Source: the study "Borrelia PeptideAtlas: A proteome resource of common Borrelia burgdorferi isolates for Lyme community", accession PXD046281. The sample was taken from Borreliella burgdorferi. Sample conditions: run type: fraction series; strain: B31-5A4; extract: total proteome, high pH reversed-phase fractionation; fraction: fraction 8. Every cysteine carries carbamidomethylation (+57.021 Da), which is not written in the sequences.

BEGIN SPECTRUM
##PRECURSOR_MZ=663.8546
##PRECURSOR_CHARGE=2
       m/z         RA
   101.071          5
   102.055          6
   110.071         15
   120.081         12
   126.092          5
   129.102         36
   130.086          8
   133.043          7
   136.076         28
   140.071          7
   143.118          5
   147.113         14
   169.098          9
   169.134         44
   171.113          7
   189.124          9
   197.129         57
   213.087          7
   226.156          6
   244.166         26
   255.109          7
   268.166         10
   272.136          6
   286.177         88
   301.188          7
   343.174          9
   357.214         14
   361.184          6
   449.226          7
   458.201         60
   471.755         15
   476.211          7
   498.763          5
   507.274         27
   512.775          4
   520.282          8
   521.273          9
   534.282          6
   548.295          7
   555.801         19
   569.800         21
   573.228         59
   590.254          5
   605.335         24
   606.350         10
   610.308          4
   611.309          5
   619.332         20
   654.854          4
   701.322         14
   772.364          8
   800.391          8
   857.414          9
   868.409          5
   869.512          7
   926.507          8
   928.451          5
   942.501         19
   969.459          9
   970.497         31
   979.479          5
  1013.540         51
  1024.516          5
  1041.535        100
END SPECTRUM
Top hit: DRAN[Deamidated]N[Deamidated]KVGLAPVA
P(correct): 99%
PTMs: deamidation on N4 and deamidation on N5
Chemical formula: C56H95N17O20
Calculated monoisotopic mass: 1325.6939 Da
Bonds covered: 11 of 12
Marked peaks:
- 169.098: int AP
- 169.134: int PV-CO
- 171.113: y2-H2O
- 189.124: y2
- 197.129: int PV
- 255.109: b2-NH3
- 268.166: y3-H2O
- 272.136: b2
- 286.177: y3
- 343.174: b3
- 357.214: y4
- 458.201: b4
- 521.273: b10(2+)
- 569.800: b11(2+)
- 573.228: b5
- 619.332: b12(2+)
- 654.854: precursor-H2O(2+)
- 701.322: b6
- 800.391: b7
- 857.414: b8
- 869.512: y9
- 942.501: a9
- 970.497: b9
- 1013.540: a10
- 1024.516: b10-NH3
- 1041.535: b10